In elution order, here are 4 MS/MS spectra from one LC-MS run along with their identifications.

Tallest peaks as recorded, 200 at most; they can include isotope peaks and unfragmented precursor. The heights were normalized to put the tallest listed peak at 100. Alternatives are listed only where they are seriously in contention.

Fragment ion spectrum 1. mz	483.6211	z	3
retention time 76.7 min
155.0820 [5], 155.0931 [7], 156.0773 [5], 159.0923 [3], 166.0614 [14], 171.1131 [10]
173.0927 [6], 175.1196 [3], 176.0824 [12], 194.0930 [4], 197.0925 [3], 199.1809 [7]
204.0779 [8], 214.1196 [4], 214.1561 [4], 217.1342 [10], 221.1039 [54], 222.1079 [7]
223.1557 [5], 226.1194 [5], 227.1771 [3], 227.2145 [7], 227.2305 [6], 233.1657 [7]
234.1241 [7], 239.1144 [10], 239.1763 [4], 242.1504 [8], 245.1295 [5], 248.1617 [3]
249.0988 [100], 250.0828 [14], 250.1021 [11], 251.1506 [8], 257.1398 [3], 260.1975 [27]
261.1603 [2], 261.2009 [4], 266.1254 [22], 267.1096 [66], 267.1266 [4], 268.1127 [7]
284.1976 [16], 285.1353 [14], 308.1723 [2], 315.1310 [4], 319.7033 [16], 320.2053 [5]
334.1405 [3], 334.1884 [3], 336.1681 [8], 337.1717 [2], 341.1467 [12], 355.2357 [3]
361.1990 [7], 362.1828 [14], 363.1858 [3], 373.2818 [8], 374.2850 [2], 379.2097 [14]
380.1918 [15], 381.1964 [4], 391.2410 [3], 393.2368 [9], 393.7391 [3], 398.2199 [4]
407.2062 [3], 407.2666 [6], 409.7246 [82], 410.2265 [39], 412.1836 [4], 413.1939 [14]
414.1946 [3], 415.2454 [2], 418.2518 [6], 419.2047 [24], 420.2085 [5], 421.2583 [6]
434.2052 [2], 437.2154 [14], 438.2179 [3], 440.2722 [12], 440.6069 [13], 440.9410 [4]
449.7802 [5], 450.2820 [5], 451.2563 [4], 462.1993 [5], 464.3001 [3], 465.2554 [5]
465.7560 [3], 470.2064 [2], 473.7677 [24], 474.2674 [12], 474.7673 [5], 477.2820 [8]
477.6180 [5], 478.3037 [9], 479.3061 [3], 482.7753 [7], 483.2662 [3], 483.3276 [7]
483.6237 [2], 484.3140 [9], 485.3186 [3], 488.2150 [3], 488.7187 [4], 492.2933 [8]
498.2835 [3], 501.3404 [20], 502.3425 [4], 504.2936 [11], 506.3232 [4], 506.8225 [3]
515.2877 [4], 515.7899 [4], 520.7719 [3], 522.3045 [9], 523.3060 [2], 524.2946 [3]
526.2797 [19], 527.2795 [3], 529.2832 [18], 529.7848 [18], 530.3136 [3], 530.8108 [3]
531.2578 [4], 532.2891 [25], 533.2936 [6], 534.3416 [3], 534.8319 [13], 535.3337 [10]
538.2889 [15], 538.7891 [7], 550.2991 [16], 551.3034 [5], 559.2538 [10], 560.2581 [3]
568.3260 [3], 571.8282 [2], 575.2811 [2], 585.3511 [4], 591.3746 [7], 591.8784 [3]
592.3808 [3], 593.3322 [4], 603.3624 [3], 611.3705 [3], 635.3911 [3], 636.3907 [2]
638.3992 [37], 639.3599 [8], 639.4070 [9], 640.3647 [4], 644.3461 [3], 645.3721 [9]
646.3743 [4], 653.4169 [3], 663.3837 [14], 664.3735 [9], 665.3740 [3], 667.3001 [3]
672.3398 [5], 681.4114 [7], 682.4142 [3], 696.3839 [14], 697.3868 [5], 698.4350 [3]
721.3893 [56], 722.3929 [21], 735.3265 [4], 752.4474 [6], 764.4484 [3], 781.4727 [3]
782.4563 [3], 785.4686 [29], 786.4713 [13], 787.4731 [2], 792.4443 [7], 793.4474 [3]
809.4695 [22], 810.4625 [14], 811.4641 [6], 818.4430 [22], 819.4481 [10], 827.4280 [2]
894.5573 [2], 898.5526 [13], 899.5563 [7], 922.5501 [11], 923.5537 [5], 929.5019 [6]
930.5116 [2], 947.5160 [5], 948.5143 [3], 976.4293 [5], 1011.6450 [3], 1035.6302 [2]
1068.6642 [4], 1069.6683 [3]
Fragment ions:
260.20 → y2 +LK
373.28 → y3 +L
501.34 → y4 +Q
638.40 → y5 +H
319.70 → y5++
785.47 → y6 +F
393.24 → y6++
898.55 → y7 +L
449.78 → y7++
1011.65 → y8 +L
506.32 → y8++
1068.66 → y9 +G
534.83 → y9++
591.37 → y10++ +L
440.27 → y11+++ +H
267.11 → b2 +EH
380.19 → b3 +L
437.22 → b4 +G
550.30 → b5 +L
663.38 → b6 +L
947.52 → b8 +FH
538.29 → b9++ +Q
483.33 → y4-H2O
249.10 → b2-H2O
362.18 → b3-H2O
419.20 → b4-H2O
532.29 → b5-H2O
645.37 → b6-H2O
792.44 → b7-H2O
929.50 → b8-H2O
465.26 → b8-H2O++
529.28 → b9-H2O++
239.11 → a2
522.30 → a5
635.39 → a6
477.28 → parent-H2O+++
171.11 → int LG
199.18 → int LL-CO
214.16 → int QL-CO
223.16 → int HL-CO
227.18 → int LL
233.17 → int LF-CO
242.15 → int QL
251.15 → int HL
257.14 → int FH-CO
261.16 → int LF
266.13 → int HQ
284.20 → int LGL
285.14 → int FH
308.17 → int HLG
355.24 → int QLL
379.21 → int HQL
398.22 → int LFH
413.19 → int FHQ
421.26 → int HLGL
492.29 → int HQLL
526.28 → int LFHQ
250.10 → b2-H2O isotope
261.20 → y2 isotope
267.13 → int HQ isotope
268.11 → b2 isotope
320.21 → y5++ isotope
363.19 → b3-H2O isotope
374.29 → y3 isotope
381.20 → b3 isotope
393.74 → y6++ isotope
414.19 → int FHQ isotope
420.21 → b4-H2O isotope
438.22 → b4 isotope
440.61 → y11+++ isotope
440.94 → y11+++ 2nd isotope
450.28 → y7++ isotope
465.76 → b8-H2O++ isotope
477.62 → parent-H2O+++ isotope
502.34 → y4 isotope
506.82 → y8++ isotope
523.31 → a5 isotope
527.28 → int LFHQ isotope
529.78 → b9-H2O++ isotope
533.29 → b5-H2O isotope
535.33 → y9++ isotope
538.79 → b9++ isotope
551.30 → b5 isotope
591.88 → y10++ isotope
592.38 → y10++ 2nd isotope
636.39 → a6 isotope
639.41 → y5 isotope
646.37 → b6-H2O isotope
786.47 → y6 isotope
787.47 → y6 2nd isotope
793.45 → b7-H2O isotope
899.56 → y7 isotope
930.51 → b8-H2O isotope
948.51 → b8 isotope
1069.67 → y9 isotope
Top candidate: EHLGLLFHQLLK at M+1 (99%)
Matched intensity: 54%; Backbone bonds with an ion: 10 of 11; From protein: Eukaryotic translation initiation factor 4 gamma 1-like isoform X1 (eif4g1b, A0AC58HE06); Organism: Danio rerio; Neutral mass: 1447.841 Da (M+1 peak)

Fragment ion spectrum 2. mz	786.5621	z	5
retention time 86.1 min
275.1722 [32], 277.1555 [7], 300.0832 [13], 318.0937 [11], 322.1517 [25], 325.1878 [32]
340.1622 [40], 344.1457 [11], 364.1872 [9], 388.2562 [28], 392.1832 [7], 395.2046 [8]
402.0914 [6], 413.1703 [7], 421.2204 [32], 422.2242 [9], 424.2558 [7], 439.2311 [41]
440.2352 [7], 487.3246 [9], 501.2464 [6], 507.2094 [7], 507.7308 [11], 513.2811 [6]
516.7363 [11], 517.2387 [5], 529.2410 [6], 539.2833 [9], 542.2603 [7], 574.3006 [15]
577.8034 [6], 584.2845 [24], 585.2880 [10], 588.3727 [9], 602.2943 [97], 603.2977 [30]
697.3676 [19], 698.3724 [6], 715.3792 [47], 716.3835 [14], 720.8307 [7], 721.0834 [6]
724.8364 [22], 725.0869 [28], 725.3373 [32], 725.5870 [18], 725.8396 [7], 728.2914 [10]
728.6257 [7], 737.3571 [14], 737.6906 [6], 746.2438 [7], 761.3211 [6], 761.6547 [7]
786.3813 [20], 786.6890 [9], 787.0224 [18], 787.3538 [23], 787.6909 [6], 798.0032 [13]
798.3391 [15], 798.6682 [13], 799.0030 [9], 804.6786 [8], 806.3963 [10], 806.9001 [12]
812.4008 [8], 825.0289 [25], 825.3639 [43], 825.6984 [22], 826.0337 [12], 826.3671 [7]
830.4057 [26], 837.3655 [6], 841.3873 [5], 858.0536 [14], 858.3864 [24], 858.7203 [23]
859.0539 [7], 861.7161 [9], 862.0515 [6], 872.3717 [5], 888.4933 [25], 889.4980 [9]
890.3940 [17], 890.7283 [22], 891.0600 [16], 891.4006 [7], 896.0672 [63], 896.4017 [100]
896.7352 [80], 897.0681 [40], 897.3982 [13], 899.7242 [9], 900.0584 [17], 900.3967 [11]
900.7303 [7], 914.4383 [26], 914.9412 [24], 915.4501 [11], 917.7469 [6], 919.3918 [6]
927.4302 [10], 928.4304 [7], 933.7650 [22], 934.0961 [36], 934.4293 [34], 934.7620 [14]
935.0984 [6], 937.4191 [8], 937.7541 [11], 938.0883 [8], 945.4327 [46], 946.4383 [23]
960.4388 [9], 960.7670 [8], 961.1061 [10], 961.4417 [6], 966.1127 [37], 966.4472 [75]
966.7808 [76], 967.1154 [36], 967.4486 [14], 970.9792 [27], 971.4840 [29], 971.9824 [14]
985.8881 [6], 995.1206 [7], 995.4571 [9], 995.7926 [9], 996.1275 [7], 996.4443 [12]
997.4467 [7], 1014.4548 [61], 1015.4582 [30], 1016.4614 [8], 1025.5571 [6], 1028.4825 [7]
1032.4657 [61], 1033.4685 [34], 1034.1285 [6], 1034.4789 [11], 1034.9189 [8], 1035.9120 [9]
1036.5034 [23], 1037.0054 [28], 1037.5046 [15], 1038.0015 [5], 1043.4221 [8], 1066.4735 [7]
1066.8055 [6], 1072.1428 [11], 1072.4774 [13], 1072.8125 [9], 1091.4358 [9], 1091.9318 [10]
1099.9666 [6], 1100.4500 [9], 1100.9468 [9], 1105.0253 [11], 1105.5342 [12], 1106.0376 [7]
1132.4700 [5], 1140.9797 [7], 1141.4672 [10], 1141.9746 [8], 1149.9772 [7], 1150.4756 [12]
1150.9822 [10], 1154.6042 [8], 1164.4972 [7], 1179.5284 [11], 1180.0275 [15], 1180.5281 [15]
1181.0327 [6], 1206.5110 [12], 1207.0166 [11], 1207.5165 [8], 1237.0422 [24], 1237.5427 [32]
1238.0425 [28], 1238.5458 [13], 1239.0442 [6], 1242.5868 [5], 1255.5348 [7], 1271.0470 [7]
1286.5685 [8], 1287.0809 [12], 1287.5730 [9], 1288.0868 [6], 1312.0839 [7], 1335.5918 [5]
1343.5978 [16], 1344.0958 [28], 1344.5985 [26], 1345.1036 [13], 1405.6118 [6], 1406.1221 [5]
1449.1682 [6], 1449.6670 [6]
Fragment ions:
275.17 → y2 +QK
388.26 → y3 +I
487.32 → y4 +V
588.37 → y5 +T
888.49 → y8 +GGW
1025.56 → y9 +H
513.28 → y9++
1154.60 → y10 +E
577.80 → y10++
806.40 → y14++
914.44 → y16++ +SE
970.98 → y17++ +I
1036.50 → y18++ +M
1105.03 → y19++ +H
1179.53 → y20++ +C[+45.9877]
1237.04 → y21++ +D
825.03 → y21+++
1286.57 → y22++ +V
858.05 → y22+++
1343.60 → y23++ +N
896.07 → y23+++
933.77 → y24+++ +I
966.11 → y25+++ +P
995.12 → y26+++ +S
340.16 → b3 +THT
439.23 → b4 +V
602.29 → b5 +Y
715.38 → b6 +I
830.41 → b7 +D
945.43 → b8 +D
1032.47 → b9 +S
516.74 → b9++
322.15 → b3-H2O
421.22 → b4-H2O
584.28 → b5-H2O
697.37 → b6-H2O
812.40 → b7-H2O
927.43 → b8-H2O
1014.45 → b9-H2O
507.73 → b9-H2O++
574.30 → a5
277.16 → int YI
300.08 → int DDS-H2O
318.09 → int DDS
325.19 → int PIN
344.15 → int IDD
364.19 → int TVY
392.18 → int YID
402.09 → int DC[+45.9877]H
424.26 → int PINV
501.25 → int HTVY
507.21 → int YIDD
539.28 → int PINVD
422.22 → b4-H2O isotope
440.24 → b4 isotope
517.24 → b9++ isotope
585.29 → b5-H2O isotope
603.30 → b5 isotope
698.37 → b6-H2O isotope
716.38 → b6 isotope
806.90 → y14++ isotope
825.36 → y21+++ isotope
825.70 → y21+++ 2nd isotope
826.03 → y21+++ 3rd isotope
858.39 → y22+++ isotope
858.72 → y22+++ 2nd isotope
859.05 → y22+++ 3rd isotope
889.50 → y8 isotope
896.40 → y23+++ isotope
896.74 → y23+++ 2nd isotope
897.07 → y23+++ 3rd isotope
914.94 → y16++ isotope
915.45 → y16++ 2nd isotope
928.43 → b8-H2O isotope
934.10 → y24+++ isotope
934.43 → y24+++ 2nd isotope
934.76 → y24+++ 3rd isotope
946.44 → b8 isotope
966.45 → y25+++ isotope
966.78 → y25+++ 2nd isotope
967.12 → y25+++ 3rd isotope
971.48 → y17++ isotope
971.98 → y17++ 2nd isotope
995.46 → y26+++ isotope
995.79 → y26+++ 2nd isotope
996.13 → y26+++ 3rd isotope
1015.46 → b9-H2O isotope
1016.46 → b9-H2O 2nd isotope
1033.47 → b9 isotope
1034.48 → b9 2nd isotope
1037.01 → y18++ isotope
1037.50 → y18++ 2nd isotope
1038.00 → y18++ 3rd isotope
1105.53 → y19++ isotope
1106.04 → y19++ 2nd isotope
1180.03 → y20++ isotope
1180.53 → y20++ 2nd isotope
1181.03 → y20++ 3rd isotope
1237.54 → y21++ isotope
1238.04 → y21++ 2nd isotope
1238.55 → y21++ 3rd isotope
1287.08 → y22++ isotope
1287.57 → y22++ 2nd isotope
1344.10 → y23++ isotope
1344.60 → y23++ 2nd isotope
1345.10 → y23++ 3rd isotope
Top candidate: THTVYIDDSPINVDC[+45.9877]HMISEGREDEHGGWTVIQK at M+1 (90%)
From protein: Microfibril-associated glycoprotein 4-like (LOC100334800, A0A2R8PYX8); Organism: Danio rerio; Neutral mass: 3927.774 Da (M+1 peak)

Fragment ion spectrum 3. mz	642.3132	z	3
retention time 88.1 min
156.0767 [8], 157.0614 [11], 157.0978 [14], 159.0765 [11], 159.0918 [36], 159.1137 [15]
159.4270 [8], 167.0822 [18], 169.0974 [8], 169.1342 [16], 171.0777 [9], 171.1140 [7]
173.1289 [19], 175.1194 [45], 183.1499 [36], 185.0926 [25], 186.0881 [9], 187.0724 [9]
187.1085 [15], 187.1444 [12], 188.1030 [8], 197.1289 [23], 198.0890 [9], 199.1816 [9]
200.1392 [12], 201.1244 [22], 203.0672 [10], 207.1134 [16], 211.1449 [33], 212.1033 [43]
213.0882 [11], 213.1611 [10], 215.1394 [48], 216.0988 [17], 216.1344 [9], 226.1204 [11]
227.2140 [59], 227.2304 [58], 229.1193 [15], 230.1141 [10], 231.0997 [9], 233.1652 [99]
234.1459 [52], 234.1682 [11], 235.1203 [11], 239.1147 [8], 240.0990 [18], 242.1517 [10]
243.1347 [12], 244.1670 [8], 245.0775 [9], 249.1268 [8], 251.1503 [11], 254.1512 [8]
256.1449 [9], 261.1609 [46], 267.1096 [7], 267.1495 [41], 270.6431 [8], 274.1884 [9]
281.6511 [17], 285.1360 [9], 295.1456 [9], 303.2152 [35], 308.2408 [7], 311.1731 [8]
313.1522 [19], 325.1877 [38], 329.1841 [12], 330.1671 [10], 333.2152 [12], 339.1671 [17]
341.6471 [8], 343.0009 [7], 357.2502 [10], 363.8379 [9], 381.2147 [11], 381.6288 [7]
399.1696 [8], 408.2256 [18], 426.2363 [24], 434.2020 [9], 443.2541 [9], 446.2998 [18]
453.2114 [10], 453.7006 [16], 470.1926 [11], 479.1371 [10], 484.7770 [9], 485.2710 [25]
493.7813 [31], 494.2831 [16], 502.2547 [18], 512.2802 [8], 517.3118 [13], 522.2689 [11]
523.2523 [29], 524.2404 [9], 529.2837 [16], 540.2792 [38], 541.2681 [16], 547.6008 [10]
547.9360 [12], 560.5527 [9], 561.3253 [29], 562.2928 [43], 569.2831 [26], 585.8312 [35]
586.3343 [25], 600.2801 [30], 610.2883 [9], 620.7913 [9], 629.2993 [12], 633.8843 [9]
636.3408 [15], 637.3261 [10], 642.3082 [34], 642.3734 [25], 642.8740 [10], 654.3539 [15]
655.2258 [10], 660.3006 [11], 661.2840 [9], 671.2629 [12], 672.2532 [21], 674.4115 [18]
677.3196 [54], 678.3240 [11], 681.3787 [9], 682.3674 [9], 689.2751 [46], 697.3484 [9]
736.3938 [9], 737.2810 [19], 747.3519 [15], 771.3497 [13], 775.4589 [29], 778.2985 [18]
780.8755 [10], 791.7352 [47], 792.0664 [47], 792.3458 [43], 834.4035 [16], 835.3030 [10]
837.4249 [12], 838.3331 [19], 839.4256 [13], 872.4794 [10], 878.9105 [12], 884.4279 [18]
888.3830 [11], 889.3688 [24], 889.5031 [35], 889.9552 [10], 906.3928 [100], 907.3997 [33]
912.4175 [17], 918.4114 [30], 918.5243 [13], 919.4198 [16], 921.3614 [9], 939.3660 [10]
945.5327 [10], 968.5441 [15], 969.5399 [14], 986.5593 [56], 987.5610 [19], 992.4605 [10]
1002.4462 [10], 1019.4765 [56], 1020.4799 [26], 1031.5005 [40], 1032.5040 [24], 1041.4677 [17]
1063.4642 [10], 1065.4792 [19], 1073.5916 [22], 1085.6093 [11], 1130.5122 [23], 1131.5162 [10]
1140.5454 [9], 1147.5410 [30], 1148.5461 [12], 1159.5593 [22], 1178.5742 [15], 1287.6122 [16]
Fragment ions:
234.15 → y2 +SK
333.22 → y3 +V
446.30 → y4 +L
561.33 → y5 +D
674.41 → y6 +L
775.46 → y7 +T
889.50 → y8 +N
986.56 → y9 +P
493.78 → y9++
1073.59 → y10 +S
211.14 → b2 +PL
325.19 → b3 +N
426.24 → b4 +T
540.28 → b5 +N
689.28 → b6 +C[+45.9877]
939.37 → b8 +YS
216.13 → y2-H2O
215.14 → y4-NH3++
872.48 → y8-NH3
968.54 → y9-H2O
484.78 → y9-H2O++
485.27 → y9-NH3++
408.23 → b4-H2O
522.27 → b5-H2O
523.25 → b5-NH3
671.26 → b6-H2O
672.25 → b6-NH3
921.36 → b8-H2O
183.15 → a2
661.28 → a6
642.31 → parent+++
311.17 → int LNT-H2O
313.15 → int PNT
329.18 → int LNT
330.17 → int TLD
443.25 → int TLDL
479.14 → int NTNC[+45.9877]
494.28 → y9++ isotope
969.54 → y9-H2O isotope
987.56 → y9 isotope
Top candidate: PLNTNC[+45.9877]YSPNTLDLVSK (90%)
From protein: Uncharacterized protein LOC571939 precursor (LRBL, A7MBZ3); Organism: Danio rerio; Neutral mass: 1923.918 Da

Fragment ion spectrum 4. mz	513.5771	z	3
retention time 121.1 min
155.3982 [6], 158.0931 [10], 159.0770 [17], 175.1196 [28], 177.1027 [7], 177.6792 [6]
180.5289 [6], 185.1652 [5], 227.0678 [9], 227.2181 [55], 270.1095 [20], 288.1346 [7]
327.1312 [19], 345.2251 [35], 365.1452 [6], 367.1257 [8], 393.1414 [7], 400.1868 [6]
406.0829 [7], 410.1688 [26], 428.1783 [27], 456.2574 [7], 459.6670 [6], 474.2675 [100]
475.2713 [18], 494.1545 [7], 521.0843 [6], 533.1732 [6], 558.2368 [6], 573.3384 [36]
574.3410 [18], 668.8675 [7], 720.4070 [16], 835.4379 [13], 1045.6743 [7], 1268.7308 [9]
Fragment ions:
175.12 → y1 +R
345.23 → y3 +GL
474.27 → y4 +E
573.34 → y5 +V
720.41 → y6 +F
835.44 → y7 +D
270.11 → b2 +(+26.02)-DQ
327.13 → b3 +G
428.18 → b4 +T
158.09 → y1-NH3
456.26 → y4-H2O
410.17 → b4-H2O
400.19 → a4
159.08 → int GT
475.27 → y4 isotope
574.34 → y5 isotope
Top candidate: (+26.02)-DQGTFEDFVEGLR (85%)
Matched intensity: 69%; Backbone bonds with an ion: 9 of 12; Neutral mass: 1537.709 Da

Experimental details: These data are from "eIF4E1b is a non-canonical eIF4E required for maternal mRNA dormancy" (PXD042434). The sample was obtained from Danio rerio. The study asks how the germline-specific cap-binding protein eIF4E1b stores and represses maternal mRNAs in zebrafish. Interaction partners were identified by anti-GFP immunoprecipitation with mass spectrometry from oocytes and embryos expressing GFP-tagged eIF4E1b or eIF4E1c, with wild-type lysates as bead controls. TMT proteomics of embryo stages and proteomics of mutant gonads were also performed. Enzymatic digestion was performed using trypsin. Fragmentation mode: HCD.